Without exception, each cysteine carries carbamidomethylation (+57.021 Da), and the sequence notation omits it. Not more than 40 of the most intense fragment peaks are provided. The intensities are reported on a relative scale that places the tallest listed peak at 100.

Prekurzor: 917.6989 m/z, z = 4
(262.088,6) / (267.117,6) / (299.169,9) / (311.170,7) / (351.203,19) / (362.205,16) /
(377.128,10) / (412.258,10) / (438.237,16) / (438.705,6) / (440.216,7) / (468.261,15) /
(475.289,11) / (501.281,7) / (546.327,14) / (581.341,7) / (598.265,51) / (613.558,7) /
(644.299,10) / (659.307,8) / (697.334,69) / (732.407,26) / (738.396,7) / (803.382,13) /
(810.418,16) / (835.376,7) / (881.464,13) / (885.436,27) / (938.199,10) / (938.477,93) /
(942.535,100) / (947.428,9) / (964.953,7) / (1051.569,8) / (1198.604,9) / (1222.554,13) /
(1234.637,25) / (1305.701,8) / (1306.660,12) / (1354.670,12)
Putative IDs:
- ISQSYVAYDDRDVLLFHQYSSEIGALVCSFGK (90%)
Mods: only the fixed ones | Chemical formula: C165H247N41O52S | Theoretical neutral mass: 3666.7664 Da | Error: +0.0 ppm | Explained intensity: 42% | Backbone bonds with an ion: 9 of 31 | Precursor neutral mass: 3666.766 Da
Marked peaks:
(262.088,6) "none" / (267.117,6) "none" / (299.169,9) "none" / (311.170,7) "b3-H2O" / (351.203,19) "y3" / (362.205,16) "none" /
(377.128,10) "none" / (412.258,10) "none" / (438.237,16) "y4" / (438.705,6) "none" / (440.216,7) "none" / (468.261,15) "none" /
(475.289,11) "none" / (501.281,7) "none" / (546.327,14) "none" / (581.341,7) "none" / (598.265,51) "y5" / (613.558,7) "none" /
(644.299,10) "none" / (659.307,8) "none" / (697.334,69) "y6" / (732.407,26) "none" / (738.396,7) "none" / (803.382,13) "none" /
(810.418,16) "y7" / (835.376,7) "none" / (881.464,13) "y8" / (885.436,27) "none" / (938.199,10) "none" / (938.477,93) "y9" /
(942.535,100) "none" / (947.428,9) "none" / (964.953,7) "none" / (1051.569,8) "y10" / (1198.604,9) "none" / (1222.554,13) "none" /
(1234.637,25) "none" / (1305.701,8) "none" / (1306.660,12) "none" / (1354.670,12) "y13"

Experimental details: Experimental condition: organism: Bacillus sp. Digested with trypsin.